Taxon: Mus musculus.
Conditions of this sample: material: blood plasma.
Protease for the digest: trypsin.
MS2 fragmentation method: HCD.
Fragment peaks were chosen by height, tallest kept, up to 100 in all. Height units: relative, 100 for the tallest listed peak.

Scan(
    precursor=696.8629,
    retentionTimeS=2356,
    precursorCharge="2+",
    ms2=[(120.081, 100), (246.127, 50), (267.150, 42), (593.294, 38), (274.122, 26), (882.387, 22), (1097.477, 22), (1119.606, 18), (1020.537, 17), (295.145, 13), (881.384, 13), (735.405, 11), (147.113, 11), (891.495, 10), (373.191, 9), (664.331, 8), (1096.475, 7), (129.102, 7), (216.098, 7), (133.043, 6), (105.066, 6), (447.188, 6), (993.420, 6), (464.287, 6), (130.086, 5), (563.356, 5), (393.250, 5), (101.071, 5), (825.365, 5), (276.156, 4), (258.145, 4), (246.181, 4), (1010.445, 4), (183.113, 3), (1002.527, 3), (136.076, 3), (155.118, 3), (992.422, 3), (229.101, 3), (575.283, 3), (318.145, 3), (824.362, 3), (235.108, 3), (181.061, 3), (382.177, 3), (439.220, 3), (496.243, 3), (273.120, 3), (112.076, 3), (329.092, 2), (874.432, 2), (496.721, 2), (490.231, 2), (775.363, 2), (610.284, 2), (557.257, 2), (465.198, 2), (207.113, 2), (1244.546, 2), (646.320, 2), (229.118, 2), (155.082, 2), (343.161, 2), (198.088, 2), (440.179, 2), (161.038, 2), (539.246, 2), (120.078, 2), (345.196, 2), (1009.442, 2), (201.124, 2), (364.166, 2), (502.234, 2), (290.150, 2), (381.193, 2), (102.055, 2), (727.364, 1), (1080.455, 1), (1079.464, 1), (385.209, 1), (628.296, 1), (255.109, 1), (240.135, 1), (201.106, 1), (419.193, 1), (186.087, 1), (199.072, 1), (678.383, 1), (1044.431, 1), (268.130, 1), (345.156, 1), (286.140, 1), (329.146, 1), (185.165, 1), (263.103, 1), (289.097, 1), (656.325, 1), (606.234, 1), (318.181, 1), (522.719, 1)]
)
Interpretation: C(+57.02)LVEK(+27.99)GDVAFVK, 90%
Cleavages seen: 10 of 11 | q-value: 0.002 | Neutral mass: 1391.711 Da | Stretches of unproven order: C1-L2
Peaks accounted for: 102.055 E immonium | 120.081 F immonium | 129.102 y1-H2O | 130.086 y1-NH3 | 133.043 a1 | 147.113 y1 | 201.124 int. VE-CO | 229.118 int. VE | 246.127 a2 | 246.181 y2 | 258.145 int. EK(+27.99)-CO | 268.130 int. EK(+27.99)-H2O | 274.122 b2 | 286.140 int. EK(+27.99) | 318.181 int. VAF | 329.146 int. K(+27.99)GD | 343.161 int. EK(+27.99)G | 345.196 a3 | 373.191 b3 | 385.209 int. VEK(+27.99) | 393.250 y3 | 464.287 y4 | 502.234 b4 | 563.356 y5 | 678.383 y6 | 735.405 y7 | 891.495 y8 | 1002.527 y9-H2O | 1020.537 y9 | 1119.606 y10